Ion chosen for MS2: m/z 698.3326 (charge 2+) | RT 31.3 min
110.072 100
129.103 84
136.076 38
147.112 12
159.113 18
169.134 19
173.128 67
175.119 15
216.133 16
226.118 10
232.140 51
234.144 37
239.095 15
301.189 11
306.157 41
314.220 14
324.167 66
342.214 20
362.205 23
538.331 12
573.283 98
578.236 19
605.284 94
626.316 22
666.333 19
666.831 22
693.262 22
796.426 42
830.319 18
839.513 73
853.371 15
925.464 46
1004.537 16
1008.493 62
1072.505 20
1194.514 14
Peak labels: 110.072: imm H, 129.103: y1-H2O, 136.076: imm Y, 147.112: y1, 159.113: a2, 216.133: y2-H2O, 234.144: y2, 306.157: b3-H2O, 324.167: b3, 362.205: y4, 573.283: y11-CH4SO++, 605.284: y11++, 626.316: y6, 666.333: prec-CH4SO++, 666.831: prec-CH4SO++ M+1, 796.426: y8, 925.464: y9, 1072.505: y10
Match: SVHM(+15.99)EGLTYGASK (0.99)
Cleavages seen: 8 of 12
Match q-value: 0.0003
From protein: Ripening regulated protein DDTFR10 (DDTFR10, A0A3Q7I245)

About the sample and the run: Species of origin: Solanum lycopersicum. Sample conditions: strain: Micro-Tom; material: stamens from 10 mm floral buds. The proteins underwent trypsin digestion. Measured on Q Exactive.